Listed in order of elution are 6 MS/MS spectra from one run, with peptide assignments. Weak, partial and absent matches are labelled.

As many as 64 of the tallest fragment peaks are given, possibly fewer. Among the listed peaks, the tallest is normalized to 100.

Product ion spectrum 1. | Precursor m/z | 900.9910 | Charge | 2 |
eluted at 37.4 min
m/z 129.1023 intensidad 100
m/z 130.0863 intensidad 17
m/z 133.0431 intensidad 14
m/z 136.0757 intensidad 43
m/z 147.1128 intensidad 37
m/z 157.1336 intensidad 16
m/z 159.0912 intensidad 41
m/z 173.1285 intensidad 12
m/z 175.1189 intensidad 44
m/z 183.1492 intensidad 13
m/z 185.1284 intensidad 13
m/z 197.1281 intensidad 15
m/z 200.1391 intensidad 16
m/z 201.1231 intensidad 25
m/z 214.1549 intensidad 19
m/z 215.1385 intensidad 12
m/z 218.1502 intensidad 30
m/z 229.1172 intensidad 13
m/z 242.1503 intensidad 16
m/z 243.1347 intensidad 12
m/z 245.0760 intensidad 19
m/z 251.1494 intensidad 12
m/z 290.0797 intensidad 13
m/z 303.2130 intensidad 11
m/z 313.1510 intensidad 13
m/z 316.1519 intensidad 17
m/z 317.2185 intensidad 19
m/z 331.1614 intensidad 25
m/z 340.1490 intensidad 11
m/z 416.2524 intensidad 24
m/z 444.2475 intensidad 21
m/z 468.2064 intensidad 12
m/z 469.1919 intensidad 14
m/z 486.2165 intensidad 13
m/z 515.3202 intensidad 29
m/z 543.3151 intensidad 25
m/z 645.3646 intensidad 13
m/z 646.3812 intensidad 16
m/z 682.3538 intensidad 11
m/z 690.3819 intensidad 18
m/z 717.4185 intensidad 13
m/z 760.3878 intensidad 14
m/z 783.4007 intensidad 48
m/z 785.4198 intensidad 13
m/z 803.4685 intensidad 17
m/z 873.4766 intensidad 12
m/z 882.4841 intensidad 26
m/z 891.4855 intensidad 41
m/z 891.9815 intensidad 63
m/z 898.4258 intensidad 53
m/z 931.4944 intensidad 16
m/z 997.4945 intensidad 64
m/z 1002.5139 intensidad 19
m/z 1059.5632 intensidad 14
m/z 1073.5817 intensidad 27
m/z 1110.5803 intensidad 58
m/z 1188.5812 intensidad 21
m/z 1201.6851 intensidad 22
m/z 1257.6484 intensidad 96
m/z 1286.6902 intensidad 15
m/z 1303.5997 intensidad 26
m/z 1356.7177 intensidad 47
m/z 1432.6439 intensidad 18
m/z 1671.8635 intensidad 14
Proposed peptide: KSDIVFLVDTSGSLYR at M+1
Probability correct: 90%
PTMs: none
Calculated mass: 1798.9465 Da
Cleavages seen: 10 of 15
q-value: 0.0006
Peak assignments:
* 136.0757 = immonium Y
* 173.1285 = SL-28 internal
* 175.1189 = y1
* 201.1231 = SL internal
* 229.1172 = DI internal
* 313.1510 = b3-18
* 316.1519 = SDI internal
* 331.1614 = b3
* 416.2524 = a4
* 444.2475 = b4
* 515.3202 = a5
* 543.3151 = b5
* 682.3538 = y6
* 690.3819 = b6
* 783.4007 = y7
* 803.4685 = b7
* 891.4855 = parent-18(2+)
* 891.9815 = parent-18(2+) 13C
* 898.4258 = y8
* 997.4945 = y9
* 1110.5803 = y10
* 1257.6484 = y11
* 1356.7177 = y12
* 1671.8635 = y15

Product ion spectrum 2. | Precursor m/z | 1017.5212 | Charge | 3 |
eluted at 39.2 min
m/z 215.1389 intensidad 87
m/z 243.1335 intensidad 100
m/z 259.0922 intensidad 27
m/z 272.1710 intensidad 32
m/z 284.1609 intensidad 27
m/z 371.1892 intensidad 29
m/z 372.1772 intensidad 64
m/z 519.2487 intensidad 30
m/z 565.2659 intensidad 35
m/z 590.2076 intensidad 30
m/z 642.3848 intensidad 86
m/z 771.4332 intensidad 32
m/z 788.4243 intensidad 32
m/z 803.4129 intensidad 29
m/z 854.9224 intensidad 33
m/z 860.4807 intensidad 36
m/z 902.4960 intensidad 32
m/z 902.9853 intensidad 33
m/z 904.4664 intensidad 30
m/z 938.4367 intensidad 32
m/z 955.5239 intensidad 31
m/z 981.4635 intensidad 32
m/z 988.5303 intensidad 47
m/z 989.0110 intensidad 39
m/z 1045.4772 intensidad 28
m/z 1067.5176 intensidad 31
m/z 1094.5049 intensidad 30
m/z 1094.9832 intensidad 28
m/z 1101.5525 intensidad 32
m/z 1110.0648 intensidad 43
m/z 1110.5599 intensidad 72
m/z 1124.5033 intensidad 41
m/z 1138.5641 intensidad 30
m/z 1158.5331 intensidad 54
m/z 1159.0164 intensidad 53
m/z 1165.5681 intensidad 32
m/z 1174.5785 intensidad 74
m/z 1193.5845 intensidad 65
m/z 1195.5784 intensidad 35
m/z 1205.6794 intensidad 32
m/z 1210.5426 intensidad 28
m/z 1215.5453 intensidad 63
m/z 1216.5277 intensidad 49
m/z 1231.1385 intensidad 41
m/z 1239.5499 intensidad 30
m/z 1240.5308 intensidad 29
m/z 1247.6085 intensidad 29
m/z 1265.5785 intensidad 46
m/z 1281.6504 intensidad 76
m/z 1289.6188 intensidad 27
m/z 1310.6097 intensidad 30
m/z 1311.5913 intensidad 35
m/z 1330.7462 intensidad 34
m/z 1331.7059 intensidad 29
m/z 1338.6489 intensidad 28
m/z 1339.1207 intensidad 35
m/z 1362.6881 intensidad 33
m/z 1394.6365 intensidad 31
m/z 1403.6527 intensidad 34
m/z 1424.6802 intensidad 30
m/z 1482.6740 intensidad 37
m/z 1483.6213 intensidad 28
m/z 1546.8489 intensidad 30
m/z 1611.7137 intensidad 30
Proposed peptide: VSTSLTLENEGDSAVGHFHLAIEPALVDK at M+1
Probability correct: 90%
PTMs: none
Calculated mass: 3048.5404 Da
Cleavages seen: 10 of 28
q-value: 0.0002
Peak assignments:
* 642.3848 = y6
* 771.4332 = y7
* 902.4960 = y17(2+)
* 988.5303 = y19(2+)
* 1101.5525 = y21-17(2+)
* 1110.0648 = y21(2+)
* 1110.5599 = y21(2+) 13C
* 1165.5681 = y22-18(2+)
* 1174.5785 = y22(2+)
* 1195.5784 = b23-18(2+)
* 1205.6794 = y11
* 1231.1385 = y23(2+)
* 1281.6504 = y24(2+)
* 1546.8489 = y14

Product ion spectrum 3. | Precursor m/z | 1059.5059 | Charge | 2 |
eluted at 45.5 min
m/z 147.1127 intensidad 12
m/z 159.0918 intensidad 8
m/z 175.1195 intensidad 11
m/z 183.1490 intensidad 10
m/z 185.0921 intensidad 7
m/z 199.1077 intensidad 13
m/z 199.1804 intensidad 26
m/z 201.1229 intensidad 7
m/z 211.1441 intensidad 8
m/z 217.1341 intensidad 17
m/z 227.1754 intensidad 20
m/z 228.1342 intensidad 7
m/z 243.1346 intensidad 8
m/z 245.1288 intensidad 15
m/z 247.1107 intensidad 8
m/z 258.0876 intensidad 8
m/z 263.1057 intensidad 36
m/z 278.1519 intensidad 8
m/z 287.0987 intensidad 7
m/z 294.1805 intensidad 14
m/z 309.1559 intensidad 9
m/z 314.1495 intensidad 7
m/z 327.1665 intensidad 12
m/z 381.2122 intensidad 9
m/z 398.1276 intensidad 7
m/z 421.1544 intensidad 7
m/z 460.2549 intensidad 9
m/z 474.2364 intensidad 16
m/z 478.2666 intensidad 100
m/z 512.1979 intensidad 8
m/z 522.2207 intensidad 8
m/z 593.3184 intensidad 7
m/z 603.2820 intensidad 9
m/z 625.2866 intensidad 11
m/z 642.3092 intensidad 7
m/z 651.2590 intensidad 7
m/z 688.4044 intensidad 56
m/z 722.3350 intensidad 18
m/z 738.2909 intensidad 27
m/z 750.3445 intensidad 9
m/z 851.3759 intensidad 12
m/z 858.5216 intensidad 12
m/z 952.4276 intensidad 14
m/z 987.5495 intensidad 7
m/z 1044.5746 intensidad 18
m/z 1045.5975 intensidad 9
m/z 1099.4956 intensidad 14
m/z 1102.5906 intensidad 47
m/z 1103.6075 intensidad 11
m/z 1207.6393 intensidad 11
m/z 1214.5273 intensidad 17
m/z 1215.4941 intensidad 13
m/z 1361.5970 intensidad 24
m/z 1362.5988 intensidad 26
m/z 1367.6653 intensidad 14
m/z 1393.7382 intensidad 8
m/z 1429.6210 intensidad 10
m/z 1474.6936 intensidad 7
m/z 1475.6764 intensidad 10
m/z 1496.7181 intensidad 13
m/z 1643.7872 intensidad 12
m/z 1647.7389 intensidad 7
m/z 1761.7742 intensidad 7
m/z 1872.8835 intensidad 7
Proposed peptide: ILENGDIFDFTISEEDMK at M+2
Probability correct: 85%
PTMs: none
Calculated mass: 2114.9718 Da
Cleavages seen: 12 of 17
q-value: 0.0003
Peak assignments:
* 147.1127 = y1
* 199.1804 = a2
* 227.1754 = b2
* 278.1519 = y2
* 287.0987 = NGD internal
* 522.2207 = y4
* 625.2866 = b6-17
* 642.3092 = b6
* 651.2590 = y5
* 738.2909 = y6
* 851.3759 = y7
* 952.4276 = y8
* 1099.4956 = y9
* 1214.5273 = y10
* 1361.5970 = y11
* 1362.5988 = y11 13C
* 1474.6936 = y12

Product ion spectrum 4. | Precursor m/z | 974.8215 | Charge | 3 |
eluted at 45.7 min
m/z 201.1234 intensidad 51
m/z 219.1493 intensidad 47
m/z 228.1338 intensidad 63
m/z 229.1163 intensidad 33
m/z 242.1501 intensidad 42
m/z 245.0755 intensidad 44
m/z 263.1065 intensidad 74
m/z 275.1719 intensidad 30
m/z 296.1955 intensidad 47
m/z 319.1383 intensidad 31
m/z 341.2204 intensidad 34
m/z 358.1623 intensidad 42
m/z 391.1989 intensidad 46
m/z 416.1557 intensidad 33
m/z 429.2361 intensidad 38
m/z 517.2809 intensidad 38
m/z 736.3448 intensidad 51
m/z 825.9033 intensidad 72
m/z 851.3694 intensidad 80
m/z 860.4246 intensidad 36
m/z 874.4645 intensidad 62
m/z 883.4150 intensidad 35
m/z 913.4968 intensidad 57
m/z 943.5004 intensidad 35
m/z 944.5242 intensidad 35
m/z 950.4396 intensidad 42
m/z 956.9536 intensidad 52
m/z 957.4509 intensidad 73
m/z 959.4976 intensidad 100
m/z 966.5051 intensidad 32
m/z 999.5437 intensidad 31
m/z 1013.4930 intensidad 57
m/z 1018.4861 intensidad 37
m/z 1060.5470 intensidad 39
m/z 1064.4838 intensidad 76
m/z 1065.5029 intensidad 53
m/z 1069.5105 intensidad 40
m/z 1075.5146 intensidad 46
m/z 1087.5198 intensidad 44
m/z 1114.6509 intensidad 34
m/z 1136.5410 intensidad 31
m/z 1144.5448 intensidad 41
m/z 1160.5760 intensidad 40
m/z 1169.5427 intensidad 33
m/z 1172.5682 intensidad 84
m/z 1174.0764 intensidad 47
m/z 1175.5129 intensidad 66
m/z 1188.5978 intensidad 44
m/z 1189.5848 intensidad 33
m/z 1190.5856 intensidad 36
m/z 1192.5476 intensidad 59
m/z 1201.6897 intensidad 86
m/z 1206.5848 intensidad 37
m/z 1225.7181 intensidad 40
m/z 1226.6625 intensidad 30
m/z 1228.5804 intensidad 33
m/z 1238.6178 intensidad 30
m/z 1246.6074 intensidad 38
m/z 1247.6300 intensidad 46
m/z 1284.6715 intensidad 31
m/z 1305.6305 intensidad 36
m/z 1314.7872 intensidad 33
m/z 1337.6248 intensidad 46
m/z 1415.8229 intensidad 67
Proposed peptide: ISLVEPGPVGTSFFANIQNVDSSTADQK at M+1
Probability correct: 85%
Next best: ISLVEPGPVGTSFFAN(deam)IQNVDSSTADQK (5%)
The 1 Da shift has two readings: isotope or deamidation.
PTMs: none
Calculated mass: 2920.4454 Da
Cleavages seen: 10 of 27
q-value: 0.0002
Peak assignments for the first candidate:
* 201.1234 = b2
* 275.1719 = y2
* 296.1955 = b3-18
* 429.2361 = SLVE internal
* 736.3448 = y7
* 851.3694 = y8
* 950.4396 = y9
* 1064.4838 = y10
* 1175.5129 = y11-17
* 1190.5856 = y23(2+)
* 1192.5476 = y11
* 1284.6715 = b13
* 1305.6305 = y12

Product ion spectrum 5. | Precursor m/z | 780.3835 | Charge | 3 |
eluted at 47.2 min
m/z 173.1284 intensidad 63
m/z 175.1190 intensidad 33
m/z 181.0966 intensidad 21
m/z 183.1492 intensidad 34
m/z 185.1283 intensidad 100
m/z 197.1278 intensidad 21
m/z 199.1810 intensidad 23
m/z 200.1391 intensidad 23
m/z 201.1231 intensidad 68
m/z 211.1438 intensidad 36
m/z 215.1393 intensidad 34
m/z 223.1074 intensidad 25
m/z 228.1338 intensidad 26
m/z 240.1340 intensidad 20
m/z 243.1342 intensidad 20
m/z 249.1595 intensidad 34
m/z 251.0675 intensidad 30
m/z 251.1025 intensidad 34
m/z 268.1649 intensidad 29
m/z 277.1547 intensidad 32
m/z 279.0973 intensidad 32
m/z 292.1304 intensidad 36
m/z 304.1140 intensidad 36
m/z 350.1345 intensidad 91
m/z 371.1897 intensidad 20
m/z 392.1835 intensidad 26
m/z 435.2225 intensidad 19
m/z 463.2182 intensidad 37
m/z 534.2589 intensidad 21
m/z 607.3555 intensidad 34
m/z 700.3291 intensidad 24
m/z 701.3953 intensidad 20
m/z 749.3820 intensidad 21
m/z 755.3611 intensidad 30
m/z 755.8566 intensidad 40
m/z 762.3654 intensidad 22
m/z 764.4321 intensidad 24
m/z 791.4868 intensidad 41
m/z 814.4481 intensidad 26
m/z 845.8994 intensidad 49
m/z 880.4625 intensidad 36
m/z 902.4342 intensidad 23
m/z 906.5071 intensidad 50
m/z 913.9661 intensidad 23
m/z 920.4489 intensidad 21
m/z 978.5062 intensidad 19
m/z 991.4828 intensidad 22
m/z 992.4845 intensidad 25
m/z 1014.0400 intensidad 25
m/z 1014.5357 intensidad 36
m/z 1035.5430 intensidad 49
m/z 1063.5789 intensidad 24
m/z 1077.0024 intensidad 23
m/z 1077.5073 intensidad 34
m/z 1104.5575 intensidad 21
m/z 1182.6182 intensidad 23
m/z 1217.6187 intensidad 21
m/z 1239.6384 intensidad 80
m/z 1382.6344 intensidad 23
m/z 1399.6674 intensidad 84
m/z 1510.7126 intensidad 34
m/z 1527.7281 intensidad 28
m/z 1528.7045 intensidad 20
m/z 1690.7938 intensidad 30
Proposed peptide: AIADYLYQC(cam)GFEDALNAFKK at M+2
Probability correct: 99%
PTMs: carbamidomethylation on C9
Calculated mass: 2336.1147 Da
Cleavages seen: 12 of 19
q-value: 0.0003
Peak assignments:
* 185.1283 = b2
* 350.1345 = ADY internal
* 371.1897 = b4
* 392.1835 = DYL internal
* 463.2182 = IADY internal
* 534.2589 = b5
* 607.3555 = y5
* 700.3291 = y12(2+)
* 755.3611 = y13-18(2+)
* 755.8566 = y13-17(2+)
* 791.4868 = y7
* 845.8994 = y14(2+)
* 902.4342 = y15(2+)
* 906.5071 = y8
* 920.4489 = b8-18
* 1035.5430 = y9
* 1077.0024 = y18(2+)
* 1077.5073 = y18(2+) 13C
* 1182.6182 = y10
* 1239.6384 = y11
* 1382.6344 = y12-17
* 1399.6674 = y12
* 1510.7126 = y13-17
* 1527.7281 = y13
* 1690.7938 = y14

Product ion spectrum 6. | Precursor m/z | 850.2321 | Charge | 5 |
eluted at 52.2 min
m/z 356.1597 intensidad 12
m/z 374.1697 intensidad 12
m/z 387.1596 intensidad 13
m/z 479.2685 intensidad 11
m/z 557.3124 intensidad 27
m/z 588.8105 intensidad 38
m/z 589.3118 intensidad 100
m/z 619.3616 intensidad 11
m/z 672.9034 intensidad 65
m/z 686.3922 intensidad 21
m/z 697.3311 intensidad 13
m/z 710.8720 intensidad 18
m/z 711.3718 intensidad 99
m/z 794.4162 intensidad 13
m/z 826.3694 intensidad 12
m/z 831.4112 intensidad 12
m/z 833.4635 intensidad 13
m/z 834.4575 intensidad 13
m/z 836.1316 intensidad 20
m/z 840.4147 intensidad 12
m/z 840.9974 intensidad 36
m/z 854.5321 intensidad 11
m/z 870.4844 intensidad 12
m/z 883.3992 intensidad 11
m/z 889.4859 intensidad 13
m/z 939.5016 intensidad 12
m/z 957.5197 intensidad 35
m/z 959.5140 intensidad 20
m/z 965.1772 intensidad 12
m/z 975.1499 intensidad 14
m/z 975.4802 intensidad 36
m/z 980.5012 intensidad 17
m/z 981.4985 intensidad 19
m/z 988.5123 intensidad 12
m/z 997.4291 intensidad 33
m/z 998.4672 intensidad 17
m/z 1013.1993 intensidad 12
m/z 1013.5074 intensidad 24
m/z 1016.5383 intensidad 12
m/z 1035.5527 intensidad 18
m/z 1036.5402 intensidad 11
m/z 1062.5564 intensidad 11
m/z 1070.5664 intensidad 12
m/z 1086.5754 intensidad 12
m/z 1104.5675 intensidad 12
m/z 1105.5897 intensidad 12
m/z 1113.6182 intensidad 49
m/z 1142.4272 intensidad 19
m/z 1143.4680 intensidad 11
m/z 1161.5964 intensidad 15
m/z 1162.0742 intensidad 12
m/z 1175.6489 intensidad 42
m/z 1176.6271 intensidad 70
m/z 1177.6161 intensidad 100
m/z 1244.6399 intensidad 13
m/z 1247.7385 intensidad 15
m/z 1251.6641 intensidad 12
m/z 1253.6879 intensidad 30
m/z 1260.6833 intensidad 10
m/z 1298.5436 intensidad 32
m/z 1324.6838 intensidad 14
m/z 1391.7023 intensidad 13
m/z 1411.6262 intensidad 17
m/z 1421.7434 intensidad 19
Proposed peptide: FYTEEGNWDLVGNNTPIFFIRDPIFFPSFIHTQKR at M+1
Probability correct: 50%
Peak assignments:
* 557.3124 = y9(2+)
* 836.1316 = y20(3+)
* 1035.5527 = y26(3+)
* 1113.6182 = y9
* 1142.4272 = b9
* 1253.6879 = y20(2+)
* 1260.6833 = y10
* 1411.6262 = b12

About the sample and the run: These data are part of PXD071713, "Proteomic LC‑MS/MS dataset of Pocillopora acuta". Origin (species): Pocillopora acuta. The sample: material: whole larvae (pool of 10); time: stage 4 settler. Proteolysis was carried out with trypsin. Acquisition: HCD on Q Exactive HF.